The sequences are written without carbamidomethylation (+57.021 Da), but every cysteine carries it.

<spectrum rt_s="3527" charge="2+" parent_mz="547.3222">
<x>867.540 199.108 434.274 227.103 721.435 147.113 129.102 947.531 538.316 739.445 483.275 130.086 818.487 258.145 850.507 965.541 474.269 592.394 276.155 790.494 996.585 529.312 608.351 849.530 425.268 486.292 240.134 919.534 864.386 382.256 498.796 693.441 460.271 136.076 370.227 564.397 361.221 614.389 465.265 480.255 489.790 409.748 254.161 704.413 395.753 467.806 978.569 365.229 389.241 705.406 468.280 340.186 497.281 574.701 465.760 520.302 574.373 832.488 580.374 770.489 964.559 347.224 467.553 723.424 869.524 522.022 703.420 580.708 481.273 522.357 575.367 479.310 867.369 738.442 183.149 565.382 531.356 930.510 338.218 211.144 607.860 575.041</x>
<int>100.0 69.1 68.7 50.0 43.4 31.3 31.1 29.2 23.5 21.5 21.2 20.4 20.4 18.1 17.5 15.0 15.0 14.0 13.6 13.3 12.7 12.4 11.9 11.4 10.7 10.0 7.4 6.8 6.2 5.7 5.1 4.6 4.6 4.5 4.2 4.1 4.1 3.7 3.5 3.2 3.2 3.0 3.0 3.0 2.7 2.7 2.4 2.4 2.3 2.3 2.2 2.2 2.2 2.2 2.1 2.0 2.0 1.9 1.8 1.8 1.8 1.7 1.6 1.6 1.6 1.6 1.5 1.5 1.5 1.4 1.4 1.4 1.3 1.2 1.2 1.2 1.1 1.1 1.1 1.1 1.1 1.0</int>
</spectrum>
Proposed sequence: PEPRKPLEK
P(correct): 99%
Other candidates: nothing close
Modifications: none | Chemical formula: C49H84N14O14 | Monoisotopic mass: 1092.6291 Da | Precursor mass error: +0.6 ppm | Bonds covered: 8 of 8 | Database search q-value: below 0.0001 | Protein's organism: Homo sapiens | Residues the ladder does not order: none
Ions assigned:
867.540 → y7
199.108 → a2
434.274 → y7 2+
227.103 → b2
721.435 → int(PRKPLE)
147.113 → y1
129.102 → y1-H2O
947.531 → b8
538.316 → precursor-H2O 2+
130.086 → y1-NH3
818.487 → b7
258.145 → y2-H2O
850.507 → y7-NH3
474.269 → b8 2+
592.394 → int(PRKPL)
276.155 → y2
790.494 → a7
996.585 → y8
608.351 → b5
849.530 → y7-H2O
425.268 → y7-H2O 2+
486.292 → y4
919.534 → a8
382.256 → int(PRK)
498.796 → y8 2+
614.389 → y5
465.265 → b8-H2O 2+
480.255 → b4
489.790 → y8-H2O 2+
409.748 → b7 2+
254.161 → int(PR)
978.569 → y8-H2O
389.241 → y3
705.406 → b6
468.280 → y4-H2O
340.186 → int(PLE)
465.760 → b8-NH3 2+
770.489 → y6
479.310 → int(PRKP)
183.149 → int(PL-CO)
930.510 → b8-NH3
211.144 → int(PL)

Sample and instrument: The analysed material came from Homo sapiens. Recorded for this sample: material: L-PRF conditioned medium; extract: conditioned medium, 3 kDa ultrafiltration. The peptides come from proteins digested with trypsin. For these measurements the instrument was LTQ Orbitrap Elite and fragmentation was done by HCD.